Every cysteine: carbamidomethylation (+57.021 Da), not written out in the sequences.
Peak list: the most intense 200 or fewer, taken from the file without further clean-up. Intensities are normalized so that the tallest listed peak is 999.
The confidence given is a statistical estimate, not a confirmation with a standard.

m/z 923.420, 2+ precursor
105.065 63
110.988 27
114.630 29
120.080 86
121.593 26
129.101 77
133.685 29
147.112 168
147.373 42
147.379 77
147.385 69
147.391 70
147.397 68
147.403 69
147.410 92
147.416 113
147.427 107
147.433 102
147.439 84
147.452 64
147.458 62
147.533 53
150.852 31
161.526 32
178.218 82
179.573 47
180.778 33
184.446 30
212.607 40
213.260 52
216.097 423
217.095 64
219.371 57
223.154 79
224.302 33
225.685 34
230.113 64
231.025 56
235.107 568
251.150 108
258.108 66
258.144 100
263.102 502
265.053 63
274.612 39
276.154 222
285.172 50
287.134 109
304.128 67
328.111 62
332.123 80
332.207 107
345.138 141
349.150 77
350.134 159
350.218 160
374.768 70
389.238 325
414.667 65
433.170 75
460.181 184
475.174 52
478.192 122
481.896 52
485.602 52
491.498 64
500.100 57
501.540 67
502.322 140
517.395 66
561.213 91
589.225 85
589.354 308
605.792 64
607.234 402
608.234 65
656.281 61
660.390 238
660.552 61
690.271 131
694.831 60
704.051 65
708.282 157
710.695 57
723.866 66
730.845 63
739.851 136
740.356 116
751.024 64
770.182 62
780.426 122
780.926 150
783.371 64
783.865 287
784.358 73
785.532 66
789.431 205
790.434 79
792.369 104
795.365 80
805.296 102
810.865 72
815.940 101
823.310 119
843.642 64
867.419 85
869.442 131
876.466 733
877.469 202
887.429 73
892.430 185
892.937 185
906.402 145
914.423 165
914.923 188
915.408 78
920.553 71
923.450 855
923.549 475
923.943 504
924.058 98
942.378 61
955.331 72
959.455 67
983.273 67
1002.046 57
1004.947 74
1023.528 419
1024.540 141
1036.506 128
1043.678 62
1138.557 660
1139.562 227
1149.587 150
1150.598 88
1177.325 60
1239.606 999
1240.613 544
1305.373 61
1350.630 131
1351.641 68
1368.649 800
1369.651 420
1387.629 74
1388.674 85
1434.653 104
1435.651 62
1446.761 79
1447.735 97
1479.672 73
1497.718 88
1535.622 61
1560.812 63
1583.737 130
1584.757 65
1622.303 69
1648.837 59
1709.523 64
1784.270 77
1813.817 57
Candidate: DFSQETDFSEASLLEK
Certainty: very strong, 99%
Modifications: none | Formula: C80H120N18O32 | Monoisotopic mass: 1844.8316 Da | Intensity explained: 55% | Bond coverage: 14 of 15 | Measured neutral mass: 1844.825 Da
Fragment matches: 1239.61 [y11], 1368.65 [y12], 876.47 [y8], 1138.56 [y10], 235.11 [a2], 1240.61 [y11 13C], 263.10 [b2], 216.10 [internal SQ], 1369.65 [y12 13C], 1023.53 [y9], 607.23 [b5], 389.24 [y3], 589.35 [y5], 783.87 [y14-NH3++], 660.39 [y6], 1139.56 [y10 13C], 276.15 [y2], 789.43 [y7], 877.47 [y8 13C], 914.92 [p-H2O++ 13C], 460.18 [b4-H2O], 147.11 [y1], 914.42 [p-H2O++], 350.13 [b3], 708.28 [b6], 345.14 [internal SQE], 1024.54 [y9 13C], 502.32 [y4], 739.85 [y13-H2O++], 690.27 [b6-H2O], 1350.63 [y12-H2O], 1583.74 [y14], 478.19 [b4], 823.31 [b7], 740.36 [y13-H2O++ 13C], 792.37 [y14++], 805.30 [b7-H2O], 258.14 [y2-H2O], 120.08 [imm F], 589.23 [b5-H2O], 332.12 [b3-H2O], 790.43 [y7 13C], 129.10 [y1-H2O], 1479.67 [y13-NH3], 1351.64 [y12-H2O 13C], 258.11 [internal QE], 608.23 [b5 13C], 783.37 [y14-H2O++], 230.11 [internal QE-CO]

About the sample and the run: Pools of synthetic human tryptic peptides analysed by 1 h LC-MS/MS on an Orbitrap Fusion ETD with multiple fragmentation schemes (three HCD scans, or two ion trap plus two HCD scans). Experimental condition: run type: standard. The data were collected using HCD fragmentation. These are synthetic peptides, not a digest.